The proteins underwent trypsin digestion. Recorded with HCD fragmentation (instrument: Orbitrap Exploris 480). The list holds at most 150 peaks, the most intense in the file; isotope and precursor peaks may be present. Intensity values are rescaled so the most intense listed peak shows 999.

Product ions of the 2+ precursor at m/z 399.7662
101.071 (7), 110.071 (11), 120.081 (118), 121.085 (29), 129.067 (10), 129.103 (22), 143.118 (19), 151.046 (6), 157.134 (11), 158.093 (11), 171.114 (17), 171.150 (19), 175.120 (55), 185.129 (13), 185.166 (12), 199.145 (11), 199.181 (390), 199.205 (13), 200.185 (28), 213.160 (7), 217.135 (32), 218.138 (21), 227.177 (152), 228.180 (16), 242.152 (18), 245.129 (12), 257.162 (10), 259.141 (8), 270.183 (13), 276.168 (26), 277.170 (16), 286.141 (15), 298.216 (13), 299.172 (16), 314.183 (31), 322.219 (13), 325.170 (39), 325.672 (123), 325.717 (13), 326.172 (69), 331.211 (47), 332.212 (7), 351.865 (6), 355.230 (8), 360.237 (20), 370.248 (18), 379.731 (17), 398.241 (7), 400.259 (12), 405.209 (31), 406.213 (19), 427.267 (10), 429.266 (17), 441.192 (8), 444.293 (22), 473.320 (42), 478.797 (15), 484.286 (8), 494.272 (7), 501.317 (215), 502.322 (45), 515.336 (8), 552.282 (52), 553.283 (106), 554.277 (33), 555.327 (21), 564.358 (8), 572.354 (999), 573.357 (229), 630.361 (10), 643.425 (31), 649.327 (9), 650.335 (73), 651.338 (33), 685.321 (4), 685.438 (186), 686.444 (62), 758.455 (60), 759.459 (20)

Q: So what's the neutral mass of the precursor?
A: 797.518 Da, where the mass equals 2 times (m/z − 1.00728).

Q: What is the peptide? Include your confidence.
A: LLAGLGVR 99%

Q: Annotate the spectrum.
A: AG-CO internal at 101.071, AG internal at 129.067, GL-CO internal at 143.118, LA-CO internal at 157.134, y1-NH3 at 158.093, GL internal at 171.114, y1 at 175.120, LA internal at 185.129, a2 at 199.181, a2 M+1 at 200.185, b2 at 227.177, b2 M+1 at 228.180, LAG internal at 242.152, y2-NH3 at 257.162, LGV internal at 270.183, b3 at 298.216, AGLG internal at 299.172, y3-NH3 at 314.183, y3 at 331.211, y3 M+1 at 332.212, y4-NH3 at 427.267, y4 at 444.293, y5-NH3 at 484.286, y5 at 501.317, y5 M+1 at 502.322, y6-NH3 at 555.327, y6 at 572.354, y6 M+1 at 573.357, y7 at 685.438, y7 M+1 at 686.444

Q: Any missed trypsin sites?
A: Zero missed sites.